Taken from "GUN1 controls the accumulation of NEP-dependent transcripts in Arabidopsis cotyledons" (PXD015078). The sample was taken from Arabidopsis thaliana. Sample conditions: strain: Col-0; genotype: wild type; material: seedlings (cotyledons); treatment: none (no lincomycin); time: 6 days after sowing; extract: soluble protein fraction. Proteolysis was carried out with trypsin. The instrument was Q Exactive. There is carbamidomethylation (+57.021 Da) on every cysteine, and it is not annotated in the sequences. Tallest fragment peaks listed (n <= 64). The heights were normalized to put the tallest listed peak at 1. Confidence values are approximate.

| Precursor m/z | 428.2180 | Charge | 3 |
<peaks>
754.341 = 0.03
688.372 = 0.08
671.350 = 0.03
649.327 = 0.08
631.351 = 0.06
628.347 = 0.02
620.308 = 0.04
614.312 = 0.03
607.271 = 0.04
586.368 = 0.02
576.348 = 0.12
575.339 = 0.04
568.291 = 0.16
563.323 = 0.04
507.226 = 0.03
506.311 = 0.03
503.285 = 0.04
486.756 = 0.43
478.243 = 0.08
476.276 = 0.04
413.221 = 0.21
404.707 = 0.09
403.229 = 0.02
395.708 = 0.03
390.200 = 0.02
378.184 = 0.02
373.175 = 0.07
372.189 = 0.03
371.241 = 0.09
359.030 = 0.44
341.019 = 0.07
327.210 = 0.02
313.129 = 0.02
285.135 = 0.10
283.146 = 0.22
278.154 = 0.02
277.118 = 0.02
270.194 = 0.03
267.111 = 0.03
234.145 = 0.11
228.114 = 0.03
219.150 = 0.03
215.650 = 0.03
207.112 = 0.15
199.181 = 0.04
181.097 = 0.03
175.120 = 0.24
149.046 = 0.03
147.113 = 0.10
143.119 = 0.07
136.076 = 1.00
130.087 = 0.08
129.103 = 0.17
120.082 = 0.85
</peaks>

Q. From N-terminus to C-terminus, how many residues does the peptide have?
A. It has 9 residues.

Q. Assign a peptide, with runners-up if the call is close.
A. FYFHEEVRR
ID confidence: 99%

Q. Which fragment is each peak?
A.
| m/z | ion |
|---|---|
| 120.082 | imm. F |
| 136.076 | imm. Y |
| 175.120 | y1 |
| 215.650 | y3(2+) |
| 267.111 | internal HE |
| 283.146 | a2 |
| 285.135 | internal FH |
| 404.707 | y6-NH3(2+) |
| 413.221 | y6(2+) |
| 478.243 | y7-NH3(2+) |
| 486.756 | y7(2+) |
| 568.291 | y8(2+) |
| 671.350 | y5-NH3 |
| 688.372 | y5 |

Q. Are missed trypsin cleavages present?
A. 1 skipped, after R8.